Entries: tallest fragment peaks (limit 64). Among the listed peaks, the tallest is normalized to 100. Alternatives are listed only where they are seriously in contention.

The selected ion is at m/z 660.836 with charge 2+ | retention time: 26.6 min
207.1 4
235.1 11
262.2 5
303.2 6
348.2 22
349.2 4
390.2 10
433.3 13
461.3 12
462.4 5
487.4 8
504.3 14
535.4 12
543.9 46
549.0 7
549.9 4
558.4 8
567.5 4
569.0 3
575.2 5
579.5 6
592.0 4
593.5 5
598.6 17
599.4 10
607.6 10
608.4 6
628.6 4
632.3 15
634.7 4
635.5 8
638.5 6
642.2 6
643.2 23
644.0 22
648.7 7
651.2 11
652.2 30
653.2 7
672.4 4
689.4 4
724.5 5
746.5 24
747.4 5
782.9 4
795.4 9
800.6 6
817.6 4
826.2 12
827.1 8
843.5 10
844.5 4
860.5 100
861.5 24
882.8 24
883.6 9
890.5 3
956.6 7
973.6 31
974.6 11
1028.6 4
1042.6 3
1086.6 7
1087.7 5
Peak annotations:
m/z 262.2: y2
m/z 390.2: y4
m/z 504.3: y5
m/z 632.3: y6
m/z 746.5: y7
m/z 860.5: y8
m/z 973.6: y9
m/z 1086.6: y10
m/z 543.9: y10(2+)
m/z 235.1: b2
m/z 348.2: b3
m/z 461.3: b4
m/z 575.2: b5
m/z 689.4: b6
m/z 843.5: y8-NH3
m/z 558.4: b5-NH3
m/z 672.4: b6-NH3
m/z 1042.6: b10-NH3
m/z 207.1: a2
m/z 433.3: a4
m/z 652.2: precursor-H2O(2+)
m/z 747.4: y7+i
m/z 844.5: y8-NH3+i
m/z 861.5: y8+i
m/z 974.6: y9+i
m/z 1087.7: y10+i
Putative peptide: YALINNQNGASR
ID confidence: 99%
Modifications: none | Calculated mass: 1319.6582 Da | Intensity explained: 58% | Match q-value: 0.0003 | Order not fixed by the main ion series: Y1-A2, G9-A10, S11-R12

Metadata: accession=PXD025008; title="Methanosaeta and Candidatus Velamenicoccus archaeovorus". Conditions of this sample: run type: fraction series; organism: Methanosaeta and Candidatus Velamenicoccus archaeovorus (enrichment culture); material: cells; medium: methanogenic medium with limonene as carbon source; extract: 10 000 S pellet (10kS cells); fraction: gel slice 10. Digestion enzyme: trypsin. Note that the data were acquired on LTQ Orbitrap Velos with CID fragmentation. MS2 resolution: low (0.5 m/z tolerance).